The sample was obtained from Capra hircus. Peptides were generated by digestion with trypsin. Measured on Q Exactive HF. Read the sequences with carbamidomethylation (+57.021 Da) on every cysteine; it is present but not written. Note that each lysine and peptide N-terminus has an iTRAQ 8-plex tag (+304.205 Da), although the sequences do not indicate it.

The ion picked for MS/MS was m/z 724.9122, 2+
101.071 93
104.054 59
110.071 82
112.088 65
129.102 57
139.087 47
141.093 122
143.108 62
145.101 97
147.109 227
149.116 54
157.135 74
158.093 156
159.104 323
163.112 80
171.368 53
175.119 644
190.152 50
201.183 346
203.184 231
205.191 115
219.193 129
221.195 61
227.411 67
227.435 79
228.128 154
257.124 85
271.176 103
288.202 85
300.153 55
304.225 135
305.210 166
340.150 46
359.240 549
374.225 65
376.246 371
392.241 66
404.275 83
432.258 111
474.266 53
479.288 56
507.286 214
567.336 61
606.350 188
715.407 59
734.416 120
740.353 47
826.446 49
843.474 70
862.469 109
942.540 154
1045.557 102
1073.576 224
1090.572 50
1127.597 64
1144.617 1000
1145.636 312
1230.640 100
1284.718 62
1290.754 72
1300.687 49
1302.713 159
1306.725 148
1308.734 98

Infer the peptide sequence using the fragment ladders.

A neutral mass of 1447.810 Da follows from the precursor at m/z 724.9122 with charge 2+.

Start at 19.018 (water plus a proton) and follow the y series from the C-terminus:
y1 175.119: +156.101 = R
y2 288.202: +113.083 = L/I
y3 359.240: +71.038 = A
y4 474.266: +115.026 = D
y6 715.407: +241.141 = a gap consistent with L/I + Q
y7 843.474: +128.067 = Q
y8 942.540: +99.066 = V
y9 1073.576: +131.036 = M
MH+ exceeds the last y ion by 375.24, corresponding to A with the terminal +304.21

b series | from N-terminus | start H+ (1.007):
b1 376.246: +375.239 = A with the terminal +304.21
b2 507.286: +131.040 = M
b3 606.350: +99.064 = V
b4 734.416: +128.066 = Q
b5 862.469: +128.053 = Q
b7 1090.572: +228.103 = a gap consistent with D + L/I, or E + V, or M + P, or N + N
Subtracting water and the last b ion from MH+: 340.23 = an unread stretch

Joining the ladders at b 862.469 and y 474.266: 113.09 = L/I

Calculated mass 1447.812 Da; matched peptide AMVQQLDALR. The steps do not tell L from I, so the letters chosen there are not shown by the ladders.

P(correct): 0.99
Labelled peaks: 175.119 is y1, 288.202 is y2, 359.240 is y3, 474.266 is y4, 715.407 is y6, 843.474 is y7, 942.540 is y8, 1073.576 is y9, 376.246 is b1, 507.286 is b2, 606.350 is b3, 734.416 is b4, 862.469 is b5, 1090.572 is b7, 158.093 is y1-NH3, 271.176 is y2-NH3, 826.446 is y7-NH3, 1144.617 is b8-NH3, 479.288 is a2, 257.124 is internal-QQ, 300.153 is internal-LDA, 101.071 is immonium Q, 104.054 is immonium M, 112.088 is immonium R-NH3, 305.210 is cleaved tag